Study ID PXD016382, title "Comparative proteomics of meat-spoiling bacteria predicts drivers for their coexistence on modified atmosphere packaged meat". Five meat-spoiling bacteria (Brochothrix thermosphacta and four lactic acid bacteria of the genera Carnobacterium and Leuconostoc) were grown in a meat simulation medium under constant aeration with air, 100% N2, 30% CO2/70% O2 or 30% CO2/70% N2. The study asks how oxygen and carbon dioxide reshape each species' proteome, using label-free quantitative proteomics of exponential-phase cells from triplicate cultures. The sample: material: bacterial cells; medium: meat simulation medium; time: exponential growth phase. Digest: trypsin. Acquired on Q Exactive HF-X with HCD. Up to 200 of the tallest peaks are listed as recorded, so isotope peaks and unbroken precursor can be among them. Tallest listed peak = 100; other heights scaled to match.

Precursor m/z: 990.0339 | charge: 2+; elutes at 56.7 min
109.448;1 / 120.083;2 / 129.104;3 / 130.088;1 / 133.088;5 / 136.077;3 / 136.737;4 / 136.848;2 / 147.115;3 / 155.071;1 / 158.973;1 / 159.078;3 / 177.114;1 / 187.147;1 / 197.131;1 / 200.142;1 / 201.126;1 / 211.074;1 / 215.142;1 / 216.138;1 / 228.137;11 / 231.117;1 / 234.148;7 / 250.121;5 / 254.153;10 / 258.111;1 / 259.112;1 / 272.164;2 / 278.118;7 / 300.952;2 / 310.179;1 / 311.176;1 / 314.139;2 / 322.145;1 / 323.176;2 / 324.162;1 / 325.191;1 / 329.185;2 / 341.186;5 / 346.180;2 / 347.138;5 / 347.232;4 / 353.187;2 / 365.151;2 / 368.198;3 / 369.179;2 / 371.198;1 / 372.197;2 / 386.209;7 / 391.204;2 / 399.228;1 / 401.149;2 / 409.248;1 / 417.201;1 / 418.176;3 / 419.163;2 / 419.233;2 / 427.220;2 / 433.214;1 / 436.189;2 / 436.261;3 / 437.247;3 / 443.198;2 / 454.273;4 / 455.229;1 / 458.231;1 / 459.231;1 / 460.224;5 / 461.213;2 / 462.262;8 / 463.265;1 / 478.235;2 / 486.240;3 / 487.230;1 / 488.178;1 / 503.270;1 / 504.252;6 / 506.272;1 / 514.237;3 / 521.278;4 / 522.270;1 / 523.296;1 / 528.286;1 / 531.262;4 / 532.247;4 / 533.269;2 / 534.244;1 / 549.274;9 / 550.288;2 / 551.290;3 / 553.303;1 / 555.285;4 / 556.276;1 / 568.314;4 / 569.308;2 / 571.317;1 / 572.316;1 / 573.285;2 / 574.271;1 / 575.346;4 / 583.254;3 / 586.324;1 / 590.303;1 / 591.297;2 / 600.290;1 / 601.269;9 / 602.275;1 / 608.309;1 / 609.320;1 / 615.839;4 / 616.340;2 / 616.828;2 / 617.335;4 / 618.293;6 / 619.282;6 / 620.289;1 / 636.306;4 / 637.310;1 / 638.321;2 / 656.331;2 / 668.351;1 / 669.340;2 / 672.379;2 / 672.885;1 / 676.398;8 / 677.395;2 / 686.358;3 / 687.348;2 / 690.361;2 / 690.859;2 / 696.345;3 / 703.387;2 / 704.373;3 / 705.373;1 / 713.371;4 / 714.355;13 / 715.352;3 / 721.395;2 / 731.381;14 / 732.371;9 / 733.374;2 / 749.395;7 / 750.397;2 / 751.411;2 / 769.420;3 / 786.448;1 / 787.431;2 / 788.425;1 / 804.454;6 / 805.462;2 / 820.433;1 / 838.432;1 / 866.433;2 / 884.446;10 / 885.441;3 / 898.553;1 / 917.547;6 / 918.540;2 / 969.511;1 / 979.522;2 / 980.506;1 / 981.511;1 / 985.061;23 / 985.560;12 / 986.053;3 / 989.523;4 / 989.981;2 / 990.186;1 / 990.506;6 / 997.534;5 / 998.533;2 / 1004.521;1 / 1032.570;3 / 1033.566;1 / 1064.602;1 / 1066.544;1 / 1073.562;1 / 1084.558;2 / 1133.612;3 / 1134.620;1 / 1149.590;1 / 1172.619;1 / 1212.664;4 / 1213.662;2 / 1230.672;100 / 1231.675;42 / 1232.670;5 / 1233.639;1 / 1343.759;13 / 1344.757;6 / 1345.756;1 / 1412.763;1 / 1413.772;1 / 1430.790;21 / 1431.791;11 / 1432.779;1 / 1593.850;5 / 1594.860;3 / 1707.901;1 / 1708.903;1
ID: GTLNYSLPTDIQTLDISK (almost certain)
Calculated mass: 1978.0259 Da | Explained intensity: 61%
Peak annotations: 147.12 [y1 +K], 234.15 [y2 +S], 347.23 [y3 +I], 462.26 [y4 +D], 575.35 [y5 +L], 676.40 [y6 +T], 804.45 [y7 +Q], 917.55 [y8 +I], 1032.57 [y9 +D], 1133.61 [y10 +T], 1230.67 [y11 +P], 615.84 [y11(2+)], 1343.76 [y12 +L], 672.38 [y12(2+)], 1430.79 [y13 +S], 1593.85 [y14 +Y], 1707.90 [y15 +N], 159.08 [b2 +GT], 272.16 [b3 +L], 386.21 [b4 +N], 549.27 [b5 +Y], 636.31 [b6 +S], 749.40 [b7 +L], 129.10 [y1-H2O], 130.09 [y1-NH3], 216.14 [y2-H2O], 786.45 [y7-H2O], 787.43 [y7-NH3], 1212.66 [y11-H2O], 254.15 [b3-H2O], 368.20 [b4-H2O], 369.18 [b4-NH3], 531.26 [b5-H2O], 532.25 [b5-NH3], 618.29 [b6-H2O], 619.28 [b6-NH3], 731.38 [b7-H2O], 732.37 [b7-NH3], 521.28 [a5], 608.31 [a6], 721.40 [a7], 187.15 [int. TL-CO], 197.13 [int. TL-H2O], 200.14 [int. LN-CO], 201.13 [int. SL], 215.14 [int. TL], 228.14 [int. LN], 250.12 [int. NY-CO], 278.12 [int. NY], 311.18 [int. TLN-H2O], 314.14 [int. PTD], 329.19 [int. TLN], 347.14 [int. NYS-H2O], 365.15 [int. NYS], 391.20 [int. LNY], 399.23 [int. SLPT], 458.23 [int. TDIQ], 478.24 [int. LNYS], 555.29 [int. PTDIQ], 656.33 [int. PTDIQT], 136.08 [immonium Y], 463.27 [y4+i], 616.34 [y11(2+)+i], 620.29 [b6-NH3+i], 637.31 [b6+i], 672.89 [y12(2+)+i], 733.37 [b7-NH3+i], 750.40 [b7+i], 805.46 [y7+i], 1033.57 [y9+i], 1134.62 [y10+i], 1213.66 [y11-H2O+i], 1231.68 [y11+i], 1232.67 [y11+2i], 1344.76 [y12+i], 1345.76 [y12+2i], 1431.79 [y13+i], 1594.86 [y14+i], 1708.90 [y15+i]